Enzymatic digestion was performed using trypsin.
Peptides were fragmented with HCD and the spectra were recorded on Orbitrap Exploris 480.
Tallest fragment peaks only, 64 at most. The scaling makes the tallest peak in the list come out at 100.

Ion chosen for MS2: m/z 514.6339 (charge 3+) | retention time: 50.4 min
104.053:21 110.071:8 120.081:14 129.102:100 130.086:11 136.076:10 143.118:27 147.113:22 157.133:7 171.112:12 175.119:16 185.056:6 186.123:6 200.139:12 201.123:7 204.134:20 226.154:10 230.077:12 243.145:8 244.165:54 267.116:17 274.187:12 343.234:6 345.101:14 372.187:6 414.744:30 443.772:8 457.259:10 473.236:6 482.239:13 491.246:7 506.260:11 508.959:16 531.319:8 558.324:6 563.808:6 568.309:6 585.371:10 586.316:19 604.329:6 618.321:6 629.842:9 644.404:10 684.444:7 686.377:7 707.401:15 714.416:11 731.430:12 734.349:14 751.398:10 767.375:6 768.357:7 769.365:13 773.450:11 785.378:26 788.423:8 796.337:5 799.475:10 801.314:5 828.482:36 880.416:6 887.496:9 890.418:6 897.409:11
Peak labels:
mz,ion
129.102,y1-H2O
828.482,y8
414.744,y8++
147.113,y1
204.134,y2
586.316,b6
508.959,p-NH3+++
707.401,y14++
731.430,y7
714.416,b7
130.086,y1-NH3
531.319,y5
243.145,b3
343.234,int TLK
558.324,a6
568.309,b6-H2O
372.187,b4
186.123,b2
563.808,b11++
473.236,b5
Possible identities: {"KGGETLKPSIDLVGK": "almost certain, 99%"}
Mods: none
Chemical formula: C68H120N18O22
Calculated mass: 1540.8825 Da
Share of listed intensity explained: 41%
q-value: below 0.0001
Protein: Alkyl hydroperoxide reductase C (ahpC, A0A6N2WYC5)
Location: 173-187
Observed mass: 1540.880 Da